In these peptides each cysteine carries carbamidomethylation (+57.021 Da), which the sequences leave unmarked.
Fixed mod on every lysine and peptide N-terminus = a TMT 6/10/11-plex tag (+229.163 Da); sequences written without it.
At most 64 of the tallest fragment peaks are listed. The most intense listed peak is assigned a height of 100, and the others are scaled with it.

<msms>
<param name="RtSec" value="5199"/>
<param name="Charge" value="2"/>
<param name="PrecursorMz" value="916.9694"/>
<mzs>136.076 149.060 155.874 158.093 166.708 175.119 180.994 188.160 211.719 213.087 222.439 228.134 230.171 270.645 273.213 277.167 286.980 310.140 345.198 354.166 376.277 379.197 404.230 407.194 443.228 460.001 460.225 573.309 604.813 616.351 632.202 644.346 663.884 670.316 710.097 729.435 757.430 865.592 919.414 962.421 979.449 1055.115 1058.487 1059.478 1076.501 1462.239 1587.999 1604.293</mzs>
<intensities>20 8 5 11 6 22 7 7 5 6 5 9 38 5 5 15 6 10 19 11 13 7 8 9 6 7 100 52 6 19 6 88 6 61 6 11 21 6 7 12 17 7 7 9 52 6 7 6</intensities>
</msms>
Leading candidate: DDLALPPPDYGTSSR - 99%
Chemical formula: C77[13C]4H126N19[15N]O28; Precursor error: +4.8 ppm; Intensity explained: 74%; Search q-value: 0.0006; Protein's organism: Mus musculus; Precursor neutral mass: 1831.924 Da; Order not fixed by the main ion series: P7-D9, Y10-S14
Peak annotations: immonium Y 136.076, y1-NH3+ 158.093, y1+ 175.119, PD internal 213.087, cleaved tag 230.171, PPD internal 310.140, b1+ 345.198, PPPD internal 407.194, b2+ 460.225, b3+ 573.309, a4+ 616.351, b4+ 644.346, y6+ 670.316, a5+ 729.435, b5+ 757.430, y9-NH3+ 962.421, y9+ 979.449, y10-H2O+ 1058.487, y10-NH3+ 1059.478, y10+ 1076.501

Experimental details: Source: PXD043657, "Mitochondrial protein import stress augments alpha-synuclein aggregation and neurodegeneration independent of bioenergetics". The sample was sourced from Mus musculus. Conditions of this sample: material: spinal cord, Triton X-100 insoluble fraction; extract: 0.5% Triton X-100 insoluble fraction. The proteins were cleaved with trypsin. Acquisition was done on Orbitrap Fusion Lumos.